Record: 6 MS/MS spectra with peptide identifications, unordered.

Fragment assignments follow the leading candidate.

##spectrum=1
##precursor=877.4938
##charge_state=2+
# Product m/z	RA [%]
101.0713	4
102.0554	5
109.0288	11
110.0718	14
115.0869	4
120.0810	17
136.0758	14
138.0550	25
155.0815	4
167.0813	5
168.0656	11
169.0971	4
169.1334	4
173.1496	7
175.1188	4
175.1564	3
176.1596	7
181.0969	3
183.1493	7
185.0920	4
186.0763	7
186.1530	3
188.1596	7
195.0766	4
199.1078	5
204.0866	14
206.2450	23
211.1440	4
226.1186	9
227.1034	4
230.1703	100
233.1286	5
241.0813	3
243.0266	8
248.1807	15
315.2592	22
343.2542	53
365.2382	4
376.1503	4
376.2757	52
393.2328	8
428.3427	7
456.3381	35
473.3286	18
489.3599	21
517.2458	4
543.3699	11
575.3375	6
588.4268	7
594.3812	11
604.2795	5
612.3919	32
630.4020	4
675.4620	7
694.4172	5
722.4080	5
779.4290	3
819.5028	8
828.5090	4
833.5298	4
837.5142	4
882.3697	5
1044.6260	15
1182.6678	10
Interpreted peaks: 376.2757 -> y1 +K(tmt), 489.3599 -> y2 +L, 588.4268 -> y3 +V, 675.4620 -> y4 +S, 833.5298 -> y6 +SA, 1044.6260 -> y8 +PN, 343.2542 -> b1 +(tmt)-L, 456.3381 -> b2 +L, 543.3699 -> b3 +S, 612.3919 -> b4-98, 315.2592 -> a1, 428.3427 -> a2, 828.5090 -> prec-98(2+), 230.1703 -> intact tag
Call: (tmt)-LLSS(ph)PNSASVLK(tmt) (confidence 98%)
PTMs: a TMT 6/10/11-plex tag on the N-terminus, phosphorylation on S4 and a TMT 6/10/11-plex tag on K12 | Monoisotopic mass: 1752.9792 Da | Precursor mass error: -3.5 ppm | Protein's organism: Homo sapiens | Observed mass: 1752.973 Da

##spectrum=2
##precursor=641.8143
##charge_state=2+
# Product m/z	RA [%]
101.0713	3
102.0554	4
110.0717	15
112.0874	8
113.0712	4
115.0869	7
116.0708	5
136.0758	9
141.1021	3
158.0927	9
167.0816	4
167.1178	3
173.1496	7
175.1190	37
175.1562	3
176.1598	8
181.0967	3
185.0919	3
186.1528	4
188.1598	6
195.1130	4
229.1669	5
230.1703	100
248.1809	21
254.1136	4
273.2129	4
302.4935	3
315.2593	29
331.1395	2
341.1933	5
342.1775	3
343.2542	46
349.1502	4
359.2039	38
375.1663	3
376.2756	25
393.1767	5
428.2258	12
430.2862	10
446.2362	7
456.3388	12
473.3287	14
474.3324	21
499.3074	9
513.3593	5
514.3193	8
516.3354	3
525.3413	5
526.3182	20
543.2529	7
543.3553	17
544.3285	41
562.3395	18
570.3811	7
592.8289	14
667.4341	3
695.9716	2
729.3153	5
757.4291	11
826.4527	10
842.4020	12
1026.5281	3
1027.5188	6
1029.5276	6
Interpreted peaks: 175.1190 -> y1 +R, 359.2039 -> y3 +PS, 343.2542 -> b1 +(tmt)-I, 456.3388 -> b2 +I, 513.3593 -> b3 +G, 757.4291 -> b5 +ED, 158.0927 -> y1-17, 341.1933 -> y3-18, 342.1775 -> y3-17, 428.2258 -> y4-98, 543.2529 -> y5-98, 729.3153 -> y7-98, 842.4020 -> y8-98, 826.4527 -> b6-98, 315.2593 -> a1, 592.8289 -> prec-98(2+), 102.0554 -> imm E, 112.0874 -> imm R-17, 230.1703 -> intact tag
Call: (tmt)-IIGEDS(ph)PSR (confidence 99%)
PTMs: a TMT 6/10/11-plex tag on the N-terminus and phosphorylation on S6 | Monoisotopic mass: 1281.6169 Da | Precursor mass error: -2.2 ppm | Protein's organism: Homo sapiens | Observed mass: 1281.614 Da

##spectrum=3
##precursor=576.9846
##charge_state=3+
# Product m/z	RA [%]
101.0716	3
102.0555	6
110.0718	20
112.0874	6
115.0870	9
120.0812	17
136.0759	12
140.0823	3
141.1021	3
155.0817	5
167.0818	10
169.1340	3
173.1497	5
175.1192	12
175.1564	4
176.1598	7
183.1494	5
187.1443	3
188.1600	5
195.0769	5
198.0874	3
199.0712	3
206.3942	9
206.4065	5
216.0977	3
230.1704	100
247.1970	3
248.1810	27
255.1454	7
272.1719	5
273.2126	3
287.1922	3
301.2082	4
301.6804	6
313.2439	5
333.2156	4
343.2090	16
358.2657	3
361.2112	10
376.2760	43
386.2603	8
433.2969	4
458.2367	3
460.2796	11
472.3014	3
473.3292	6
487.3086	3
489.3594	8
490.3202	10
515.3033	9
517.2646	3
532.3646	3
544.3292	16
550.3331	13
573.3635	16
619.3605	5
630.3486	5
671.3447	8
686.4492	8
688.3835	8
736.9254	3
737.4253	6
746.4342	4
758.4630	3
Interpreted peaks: 376.2760 -> y1 +K(tmt), 490.3202 -> y2 +N, 619.3605 -> y3 +E, 361.2112 -> b1 +(tmt)-M, 460.2796 -> b2 +V, 573.3635 -> b3 +L, 686.4492 -> b4 +L, 472.3014 -> b6(2+) +TR, 358.2657 -> y1-18, 688.3835 -> y4-98, 333.2156 -> a1, 544.3292 -> prec-98(3+), 102.0555 -> imm E, 112.0874 -> imm R-17, 230.1704 -> intact tag
Call: (tmt)-MVLLTRS(ph)ENK(tmt) (confidence 95%); or (tmt)-MVLLT(ph)RSENK(tmt) (confidence 5%)
PTMs: a TMT 6/10/11-plex tag on the N-terminus, phosphorylation on S7 and a TMT 6/10/11-plex tag on K10 | Monoisotopic mass: 1727.9411 Da | Precursor mass error: -5.3 ppm | Protein's organism: Homo sapiens | Observed mass: 1727.932 Da

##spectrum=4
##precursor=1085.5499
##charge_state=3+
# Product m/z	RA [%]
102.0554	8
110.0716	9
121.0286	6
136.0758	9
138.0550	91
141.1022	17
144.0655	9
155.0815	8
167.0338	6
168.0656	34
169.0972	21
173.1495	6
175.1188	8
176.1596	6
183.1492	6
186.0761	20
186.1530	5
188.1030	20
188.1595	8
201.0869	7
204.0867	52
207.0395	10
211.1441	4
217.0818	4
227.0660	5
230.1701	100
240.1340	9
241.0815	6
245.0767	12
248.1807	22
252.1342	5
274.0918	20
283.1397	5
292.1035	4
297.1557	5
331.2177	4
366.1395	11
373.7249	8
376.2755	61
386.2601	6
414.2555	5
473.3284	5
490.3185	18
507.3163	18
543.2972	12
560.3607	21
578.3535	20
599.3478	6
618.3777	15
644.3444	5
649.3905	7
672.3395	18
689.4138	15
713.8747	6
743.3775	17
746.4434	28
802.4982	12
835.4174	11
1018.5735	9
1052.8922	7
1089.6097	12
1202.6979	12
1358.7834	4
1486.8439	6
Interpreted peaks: 376.2755 -> y1 +K(tmt), 490.3185 -> y2 +N, 618.3777 -> y3 +Q, 689.4138 -> y4 +A, 802.4982 -> y5 +L, 1018.5735 -> y7 +SE, 1089.6097 -> y8 +A, 1202.6979 -> y9 +L, 1358.7834 -> y11 +GV, 1486.8439 -> y12 +Q, 414.2555 -> b2 +(tmt)-PS, 543.2972 -> b3 +E, 672.3395 -> b4 +E, 743.3775 -> b5 +A, 599.3478 -> b7(2+) +PK(tmt), 713.8747 -> b9-98(2+), 835.4174 -> b11-98(2+), 386.2601 -> a2, 644.3444 -> a4, 102.0554 -> imm E, 230.1701 -> intact tag
Call: (tmt)-PSEEAPK(tmt)C(cam)S(ph)QDQGVLASELAQNK(tmt) selected as M+1 (confidence 99%)
PTMs: a TMT 6/10/11-plex tag on the N-terminus, a TMT 6/10/11-plex tag on K7, carbamidomethylation on C8, phosphorylation on S9 and a TMT 6/10/11-plex tag on K23 | Monoisotopic mass: 3252.6306 Da | Protein's organism: Homo sapiens | Observed mass: 3253.628 Da (M+1 peak)

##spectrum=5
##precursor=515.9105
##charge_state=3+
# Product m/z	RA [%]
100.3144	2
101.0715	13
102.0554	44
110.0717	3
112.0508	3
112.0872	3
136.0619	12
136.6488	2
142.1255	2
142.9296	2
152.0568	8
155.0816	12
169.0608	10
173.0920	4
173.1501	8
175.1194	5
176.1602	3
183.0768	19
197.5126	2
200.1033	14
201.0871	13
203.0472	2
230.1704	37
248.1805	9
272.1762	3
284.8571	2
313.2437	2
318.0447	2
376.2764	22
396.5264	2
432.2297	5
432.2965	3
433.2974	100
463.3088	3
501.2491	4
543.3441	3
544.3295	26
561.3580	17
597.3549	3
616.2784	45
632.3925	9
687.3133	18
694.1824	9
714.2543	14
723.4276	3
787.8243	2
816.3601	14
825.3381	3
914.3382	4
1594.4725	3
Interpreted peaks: 376.2764 -> y1 +K(tmt), 433.2974 -> y2 +G, 561.3580 -> y3 +Q, 632.3925 -> y4 +A, 432.2297 -> b2 +(tmt)-SD, 714.2543 -> b4 +S(ph)D, 914.3382 -> b6 +AE, 543.3441 -> y3-18, 544.3295 -> y3-17, 501.2491 -> b3-98, 616.2784 -> b4-98, 687.3133 -> b5-98, 816.3601 -> b6-98, 173.0920 -> internal AE-28, 183.0768 -> internal AE-18, 200.1033 -> internal AQ, 201.0871 -> internal AE, 101.0715 -> imm Q, 102.0554 -> imm E, 230.1704 -> intact tag
Call: (tmt)-SDS(ph)DAEAQGK(tmt) (confidence 98%)
PTMs: a TMT 6/10/11-plex tag on the N-terminus, phosphorylation on S3 and a TMT 6/10/11-plex tag on K10 | Monoisotopic mass: 1544.7125 Da | Precursor mass error: -1.8 ppm | Protein's organism: Homo sapiens | Observed mass: 1544.710 Da

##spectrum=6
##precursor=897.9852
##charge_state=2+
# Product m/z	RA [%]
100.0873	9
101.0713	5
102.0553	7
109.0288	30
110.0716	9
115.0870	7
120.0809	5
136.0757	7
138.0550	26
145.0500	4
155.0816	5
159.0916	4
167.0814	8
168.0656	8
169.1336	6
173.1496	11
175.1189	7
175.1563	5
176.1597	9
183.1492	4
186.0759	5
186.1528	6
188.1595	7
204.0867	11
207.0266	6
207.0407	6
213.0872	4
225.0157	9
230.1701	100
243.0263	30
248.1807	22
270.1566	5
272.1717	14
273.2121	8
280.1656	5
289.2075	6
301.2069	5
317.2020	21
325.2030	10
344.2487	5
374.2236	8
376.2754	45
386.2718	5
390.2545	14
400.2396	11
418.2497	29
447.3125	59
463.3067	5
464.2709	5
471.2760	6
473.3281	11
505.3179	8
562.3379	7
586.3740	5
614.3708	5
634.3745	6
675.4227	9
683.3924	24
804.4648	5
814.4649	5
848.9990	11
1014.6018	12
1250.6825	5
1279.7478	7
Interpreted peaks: 376.2754 -> y1 +K(tmt), 447.3125 -> y2 +A, 562.3379 -> y3 +D, 675.4227 -> y4 +L, 804.4648 -> y5 +E, 1014.6018 -> y7 +PI, 317.2020 -> b1 +(tmt)-S, 418.2497 -> b2 +T, 614.3708 -> b4 +PV, 1279.7478 -> y10-98, 400.2396 -> b2-18, 683.3924 -> b5-98, 1250.6825 -> b10-98, 289.2075 -> a1, 390.2545 -> a2, 586.3740 -> a4, 848.9990 -> prec-98(2+), 102.0553 -> imm E, 230.1701 -> intact tag
Call: (tmt)-STPVS(ph)PIELDAK(tmt) (confidence 99%)
PTMs: a TMT 6/10/11-plex tag on the N-terminus, phosphorylation on S5 and a TMT 6/10/11-plex tag on K12 | Monoisotopic mass: 1793.9582 Da | Precursor mass error: -1.3 ppm | Observed mass: 1793.956 Da

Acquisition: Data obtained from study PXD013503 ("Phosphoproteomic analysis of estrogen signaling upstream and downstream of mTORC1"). Organism(s): Homo sapiens. These spectra were measured on Q Exactive.